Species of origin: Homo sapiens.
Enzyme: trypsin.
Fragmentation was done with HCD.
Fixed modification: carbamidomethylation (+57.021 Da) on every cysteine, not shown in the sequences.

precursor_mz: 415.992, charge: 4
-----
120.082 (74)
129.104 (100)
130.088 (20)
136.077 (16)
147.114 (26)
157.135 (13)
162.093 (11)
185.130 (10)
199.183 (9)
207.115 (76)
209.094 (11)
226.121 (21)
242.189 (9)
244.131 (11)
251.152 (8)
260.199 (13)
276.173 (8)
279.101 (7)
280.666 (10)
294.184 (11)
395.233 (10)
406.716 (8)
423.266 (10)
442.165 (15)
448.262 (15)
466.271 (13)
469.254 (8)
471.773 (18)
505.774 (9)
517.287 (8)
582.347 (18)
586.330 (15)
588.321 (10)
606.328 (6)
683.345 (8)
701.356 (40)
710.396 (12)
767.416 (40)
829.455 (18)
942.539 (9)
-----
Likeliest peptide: FKTGTAILKDYYLK
Match probability: 0.99
Close rivals: n/a
Mods: none
Formula: C80H125N17O21
Calculated monoisotopic mass: 1659.9236 Da
Matched intensity: 63%
From protein: Zinc fingers and homeoboxes protein 1 (ZHX1, Q9UKY1)
Protein positions: 778-791
Species: Homo sapiens
Order taken from the database: F1-K2, T3-A6
Explained peaks: 120.082 is imm. F; 129.104 is y1-18; 130.088 is y1-17; 136.077 is imm. Y; 147.114 is y1; 157.135 is AI-28 internal; 185.130 is AI internal; 242.189 is y2-18; 244.131 is KD internal; 260.199 is y2; 276.173 is b2; 279.101 is DY internal; 406.716 is y6-17^2+; 423.266 is y3; 442.165 is DYY internal; 471.773 is y7^2+; 517.287 is b5-18; 586.330 is y4; 588.321 is b6-18; 606.328 is b6; 683.345 is y5-18; 701.356 is y5; 829.455 is y6; 942.539 is y7